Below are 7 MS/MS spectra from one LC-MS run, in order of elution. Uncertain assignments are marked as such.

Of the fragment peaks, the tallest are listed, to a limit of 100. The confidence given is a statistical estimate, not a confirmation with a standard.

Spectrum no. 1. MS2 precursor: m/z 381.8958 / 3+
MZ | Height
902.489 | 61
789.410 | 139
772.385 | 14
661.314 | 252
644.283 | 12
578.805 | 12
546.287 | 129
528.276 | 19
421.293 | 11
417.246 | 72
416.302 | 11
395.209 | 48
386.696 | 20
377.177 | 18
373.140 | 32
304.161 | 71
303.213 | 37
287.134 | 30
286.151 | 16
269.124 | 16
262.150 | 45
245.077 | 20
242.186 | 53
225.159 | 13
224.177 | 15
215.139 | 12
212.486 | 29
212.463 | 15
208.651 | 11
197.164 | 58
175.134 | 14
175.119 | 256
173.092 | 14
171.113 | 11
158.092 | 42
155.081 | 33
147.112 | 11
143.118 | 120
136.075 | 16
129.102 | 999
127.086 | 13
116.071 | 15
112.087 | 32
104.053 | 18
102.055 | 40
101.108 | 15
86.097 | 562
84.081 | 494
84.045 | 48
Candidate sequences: {"KIIADLEVSR": "90%"}
Mass error: -0.3 ppm
Marked peaks:
- immonium E-H2O, 84.05
- immonium K-NH3, 84.08
- immonium L/I, 86.10
- a(1), 101.11
- immonium E, 102.06
- immonium R-NH3, 112.09
- y(1)-NH3, 158.09
- y(1), 175.12
- b(2)-H2O, 224.18
- b(2)-NH3, 225.16
- b(2), 242.19
- y(2), 262.15
- y(7)-NH3++, 386.70
- y(7)++, 395.21
- y(7)-NH3, 772.39
- y(7), 789.41
- y(8), 902.49

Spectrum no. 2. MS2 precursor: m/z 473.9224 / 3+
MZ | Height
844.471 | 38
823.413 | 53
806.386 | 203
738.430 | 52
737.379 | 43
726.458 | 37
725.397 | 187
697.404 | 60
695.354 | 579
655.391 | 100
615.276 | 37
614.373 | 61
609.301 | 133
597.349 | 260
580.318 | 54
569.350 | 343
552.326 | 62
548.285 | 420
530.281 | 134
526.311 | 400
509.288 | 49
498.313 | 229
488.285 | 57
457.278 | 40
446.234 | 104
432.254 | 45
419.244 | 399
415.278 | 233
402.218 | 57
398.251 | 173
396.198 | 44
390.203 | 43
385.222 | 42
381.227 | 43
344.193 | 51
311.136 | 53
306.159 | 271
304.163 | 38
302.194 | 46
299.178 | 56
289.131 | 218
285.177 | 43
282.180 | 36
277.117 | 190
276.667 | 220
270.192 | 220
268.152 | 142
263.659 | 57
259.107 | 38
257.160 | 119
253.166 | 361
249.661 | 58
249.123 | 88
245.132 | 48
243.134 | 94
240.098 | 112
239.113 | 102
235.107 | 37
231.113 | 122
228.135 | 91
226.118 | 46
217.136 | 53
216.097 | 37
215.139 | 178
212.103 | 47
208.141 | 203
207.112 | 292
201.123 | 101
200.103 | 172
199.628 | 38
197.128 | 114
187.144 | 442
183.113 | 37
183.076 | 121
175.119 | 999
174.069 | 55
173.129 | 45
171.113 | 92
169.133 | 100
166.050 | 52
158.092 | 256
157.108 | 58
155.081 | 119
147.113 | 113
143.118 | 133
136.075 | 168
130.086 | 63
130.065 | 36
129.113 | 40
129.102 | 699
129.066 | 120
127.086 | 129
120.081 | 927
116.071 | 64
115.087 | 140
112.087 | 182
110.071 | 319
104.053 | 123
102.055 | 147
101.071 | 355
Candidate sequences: {"LRQQAQFELMR": "99%"}
Mass error: +0.1 ppm
Marked peaks:
- immonium Q, 101.07
- immonium E, 102.06
- immonium M, 104.05
- immonium R-NH3, 112.09
- immonium F, 120.08
- b(2)-NH3++, 127.09
- immonium R, 129.11
- y(1)-H2O, 157.11
- y(1)-NH3, 158.09
- y(1), 175.12
- b(3)++, 199.63
- int(QA), 200.10
- int(EL-CO), 215.14
- int(LM-CO), 217.14
- int(EL), 243.13
- int(LM), 245.13
- int(FE-CO), 249.12
- b(2)-NH3, 253.17
- int(FE-H2O), 259.11
- b(4)++, 263.66
- b(2), 270.19
- int(FE), 277.12
- y(2)-NH3, 289.13
- b(5)++, 299.18
- y(2), 306.16
- b(3)-NH3, 381.23
- int(FEL), 390.20
- b(3), 398.25
- y(3)-NH3, 402.22
- y(3), 419.24
- a(4), 498.31
- b(4)-NH3, 509.29
- b(4), 526.31
- y(4)-H2O, 530.28
- y(4), 548.29
- a(5), 569.35
- b(5)-NH3, 580.32
- b(5), 597.35
- y(5), 695.35
- b(6), 725.40
- y(6)-NH3, 806.39
- y(6), 823.41

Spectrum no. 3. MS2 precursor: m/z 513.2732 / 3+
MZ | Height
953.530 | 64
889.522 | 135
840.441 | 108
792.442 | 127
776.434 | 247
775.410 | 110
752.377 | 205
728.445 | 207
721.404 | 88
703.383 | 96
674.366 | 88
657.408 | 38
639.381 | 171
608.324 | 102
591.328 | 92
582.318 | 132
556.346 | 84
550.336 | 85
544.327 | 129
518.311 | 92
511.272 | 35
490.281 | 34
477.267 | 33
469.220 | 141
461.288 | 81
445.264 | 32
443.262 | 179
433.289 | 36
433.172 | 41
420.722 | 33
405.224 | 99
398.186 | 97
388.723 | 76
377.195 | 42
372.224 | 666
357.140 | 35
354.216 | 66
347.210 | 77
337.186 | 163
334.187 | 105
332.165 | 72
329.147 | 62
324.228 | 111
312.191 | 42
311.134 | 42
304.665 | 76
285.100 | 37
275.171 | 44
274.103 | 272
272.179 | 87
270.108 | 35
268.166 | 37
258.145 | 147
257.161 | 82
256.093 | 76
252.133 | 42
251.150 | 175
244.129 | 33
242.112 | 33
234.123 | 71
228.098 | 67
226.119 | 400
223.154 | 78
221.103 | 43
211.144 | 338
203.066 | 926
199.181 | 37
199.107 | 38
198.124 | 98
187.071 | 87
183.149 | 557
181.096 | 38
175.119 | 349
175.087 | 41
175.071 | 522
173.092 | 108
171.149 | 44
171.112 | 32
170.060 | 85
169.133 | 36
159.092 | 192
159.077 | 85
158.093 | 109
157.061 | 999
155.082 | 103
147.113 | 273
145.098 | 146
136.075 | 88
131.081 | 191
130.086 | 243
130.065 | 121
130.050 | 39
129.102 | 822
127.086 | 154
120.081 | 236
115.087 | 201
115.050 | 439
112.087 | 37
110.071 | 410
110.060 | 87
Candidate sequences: {"SDATPILHM(ox)LAPQK": "99%"}
Mass error: +0.5 ppm
Marked peaks:
- immonium H, 110.07
- y(1)-H2O, 129.10
- y(1)-NH3, 130.09
- y(1), 147.11
- a(2), 175.07
- b(2), 203.07
- b(3)-H2O, 256.09
- y(2)-H2O, 257.16
- y(2)-NH3, 258.15
- b(3), 274.10
- y(2), 275.17
- int(TPI), 312.19
- int(PIL), 324.23
- int(M(ox)LA), 332.17
- y(3)-H2O, 354.22
- b(4)-H2O, 357.14
- y(3), 372.22
- y(7)-CH4SO++, 388.72
- int(LHM(ox)), 398.19
- y(7)++, 420.72
- y(4), 443.26
- y(8)-CH4SO++, 445.26
- int(PILH), 461.29
- int(HM(ox)LA), 469.22
- y(8)++, 477.27
- int(ILHM(ox)), 511.27
- y(5), 556.35
- int(PILHM(ox)), 608.32
- y(6)-CH4SO, 639.38
- y(6), 703.38
- int(PILHM(ox)L), 721.40
- y(7), 840.44
- y(8)-CH4SO, 889.52
- y(8), 953.53

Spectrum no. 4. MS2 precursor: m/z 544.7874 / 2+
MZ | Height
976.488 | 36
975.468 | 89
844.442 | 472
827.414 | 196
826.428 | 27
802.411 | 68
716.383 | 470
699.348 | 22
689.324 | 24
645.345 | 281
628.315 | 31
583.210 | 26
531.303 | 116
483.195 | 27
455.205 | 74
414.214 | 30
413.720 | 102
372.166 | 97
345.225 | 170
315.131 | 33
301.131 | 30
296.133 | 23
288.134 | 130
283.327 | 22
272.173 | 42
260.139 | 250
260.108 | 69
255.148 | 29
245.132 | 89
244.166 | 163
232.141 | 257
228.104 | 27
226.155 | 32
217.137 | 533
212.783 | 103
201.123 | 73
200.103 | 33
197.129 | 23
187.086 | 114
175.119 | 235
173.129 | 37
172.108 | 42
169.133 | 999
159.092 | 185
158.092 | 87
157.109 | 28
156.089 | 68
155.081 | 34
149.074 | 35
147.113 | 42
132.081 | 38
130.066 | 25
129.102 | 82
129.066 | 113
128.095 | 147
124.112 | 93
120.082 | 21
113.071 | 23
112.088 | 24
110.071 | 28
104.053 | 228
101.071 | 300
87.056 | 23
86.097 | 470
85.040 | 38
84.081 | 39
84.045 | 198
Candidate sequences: {"LMQANWIGR": "99%"}
Mass error: +0.5 ppm
Marked peaks:
- immonium Q-NH3, 84.05
- immonium L/I, 86.10
- immonium N, 87.06
- immonium Q, 101.07
- immonium M, 104.05
- immonium R-NH3, 112.09
- y(1)-H2O, 157.11
- y(1)-NH3, 158.09
- immonium W, 159.09
- int(QA-CO), 172.11
- y(1), 175.12
- int(QA), 200.10
- a(2), 217.14
- y(2), 232.14
- b(2), 245.13
- int(MQ), 260.11
- int(NW), 301.13
- y(3), 345.23
- int(ANW), 372.17
- y(7)-NH3++, 414.21
- y(4), 531.30
- y(5)-NH3, 628.32
- y(5), 645.35
- y(6), 716.38
- y(7)-NH3, 827.41
- y(7), 844.44

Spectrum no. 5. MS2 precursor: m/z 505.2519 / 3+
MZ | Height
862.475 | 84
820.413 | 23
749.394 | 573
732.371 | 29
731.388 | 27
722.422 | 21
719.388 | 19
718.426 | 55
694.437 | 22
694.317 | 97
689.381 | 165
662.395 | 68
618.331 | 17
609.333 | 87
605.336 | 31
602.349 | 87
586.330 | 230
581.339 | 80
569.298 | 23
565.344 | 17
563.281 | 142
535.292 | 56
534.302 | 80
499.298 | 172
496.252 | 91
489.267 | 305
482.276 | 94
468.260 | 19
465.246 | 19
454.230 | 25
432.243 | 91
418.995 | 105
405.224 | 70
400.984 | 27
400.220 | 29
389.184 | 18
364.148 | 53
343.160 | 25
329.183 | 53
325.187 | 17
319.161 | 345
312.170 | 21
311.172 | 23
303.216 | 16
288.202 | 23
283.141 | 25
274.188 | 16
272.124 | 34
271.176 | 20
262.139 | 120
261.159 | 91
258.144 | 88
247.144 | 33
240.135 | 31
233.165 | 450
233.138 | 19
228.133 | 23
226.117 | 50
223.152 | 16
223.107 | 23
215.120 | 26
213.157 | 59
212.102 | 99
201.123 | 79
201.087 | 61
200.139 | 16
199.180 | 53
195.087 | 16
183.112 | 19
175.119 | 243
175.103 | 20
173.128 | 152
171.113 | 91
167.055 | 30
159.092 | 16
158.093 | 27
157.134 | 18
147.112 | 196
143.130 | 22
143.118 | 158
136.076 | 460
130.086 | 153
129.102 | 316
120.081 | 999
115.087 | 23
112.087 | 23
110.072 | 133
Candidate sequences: {"KAEAYMMSLGIGDK": "50%", "KAEAYMMSLGLGDK": "50%"}
Mass alone cannot separate the I and L versions.
Marked peaks (best match):
- y(1)-H2O, 129.10
- y(1)-NH3, 130.09
- immonium Y, 136.08
- y(1), 147.11
- b(2)-NH3, 183.11
- b(2), 200.14
- int(GIG), 228.13
- int(SLG-H2O), 240.14
- int(SLG), 258.14
- y(2), 262.14
- int(AEA), 272.12
- b(3)-H2O, 311.17
- y(3), 319.16
- b(3), 329.18
- int(GIGD), 343.16
- int(EAY), 364.15
- int(MSLG), 389.18
- b(4), 400.22
- y(4), 432.24
- y(5), 489.27
- b(5), 563.28
- y(6), 602.35
- y(7), 689.38
- b(6), 694.32
- y(8), 820.41

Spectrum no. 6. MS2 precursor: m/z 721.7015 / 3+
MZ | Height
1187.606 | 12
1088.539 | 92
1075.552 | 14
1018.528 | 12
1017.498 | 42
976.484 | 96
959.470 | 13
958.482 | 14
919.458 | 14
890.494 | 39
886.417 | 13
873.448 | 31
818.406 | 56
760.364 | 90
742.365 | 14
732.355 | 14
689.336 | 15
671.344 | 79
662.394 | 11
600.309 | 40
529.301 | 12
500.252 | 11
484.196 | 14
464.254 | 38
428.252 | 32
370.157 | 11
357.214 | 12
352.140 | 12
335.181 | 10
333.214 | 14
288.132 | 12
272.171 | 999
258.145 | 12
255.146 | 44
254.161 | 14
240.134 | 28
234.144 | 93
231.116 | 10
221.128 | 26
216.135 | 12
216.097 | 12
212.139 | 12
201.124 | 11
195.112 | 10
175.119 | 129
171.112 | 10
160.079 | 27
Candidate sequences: {"KEVATC(cam)AISGAVGTFANVDPR": "99%"}
Mass error: +1.7 ppm
Marked peaks:
- int(VA), 171.11
- y(1), 175.12
- int(IS), 201.12
- int(SGA), 216.10
- b(2)-H2O, 240.13
- y(2)-H2O, 254.16
- y(2)-NH3, 255.15
- b(2), 258.15
- y(2), 272.17
- b(3), 357.21
- b(4), 428.25
- b(10)-H2O++, 500.25
- b(5), 529.30
- y(5), 600.31
- y(6), 671.34
- b(6), 689.34
- b(7), 760.36
- y(7), 818.41
- b(8), 873.45
- y(8), 919.46
- y(9)-H2O, 958.48
- y(9), 976.48
- b(10), 1017.50
- y(10), 1075.55
- b(11), 1088.54
- b(12), 1187.61

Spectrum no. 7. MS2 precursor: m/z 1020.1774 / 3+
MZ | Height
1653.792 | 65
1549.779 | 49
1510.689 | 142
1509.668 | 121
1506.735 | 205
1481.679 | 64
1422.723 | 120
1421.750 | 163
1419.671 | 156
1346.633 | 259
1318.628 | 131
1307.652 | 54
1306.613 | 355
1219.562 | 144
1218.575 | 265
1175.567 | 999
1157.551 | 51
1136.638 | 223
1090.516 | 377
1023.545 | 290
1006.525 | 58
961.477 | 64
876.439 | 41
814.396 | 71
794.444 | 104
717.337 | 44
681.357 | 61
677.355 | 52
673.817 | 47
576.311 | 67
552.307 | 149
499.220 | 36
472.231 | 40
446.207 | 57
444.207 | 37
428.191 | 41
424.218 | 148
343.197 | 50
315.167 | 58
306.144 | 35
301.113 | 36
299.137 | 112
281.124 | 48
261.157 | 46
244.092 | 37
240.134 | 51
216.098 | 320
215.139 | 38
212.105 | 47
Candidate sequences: {"TNVEVRDFEQQYQDGLITQLEKYNK": "99%"}
Mass error: +2.0 ppm
Marked peaks:
- int(IT), 215.14
- b(2), 216.10
- int(QD), 244.09
- y(2), 261.16
- int(QDG), 301.11
- b(3), 315.17
- int(ITQ), 343.20
- y(3), 424.22
- b(4), 444.21
- b(8)-H2O++, 472.23
- y(4), 552.31
- b(11)++, 673.82
- y(5), 681.36
- y(6), 794.44
- b(7), 814.40
- b(8), 961.48
- y(8)-NH3, 1006.53
- y(8), 1023.55
- b(9), 1090.52
- y(9), 1136.64
- b(10), 1218.58
- b(11), 1346.63
- y(12), 1421.75
- b(12), 1509.67

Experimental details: Source organism: Hyphomicrobium sp. MC8b. Sample conditions: strain: MC8b; material: cells; medium: mineral minimal medium; time: exponential phase; genome: PRJEB40967. Digestion was done with trypsin. The peptides were measured on Q Exactive HF.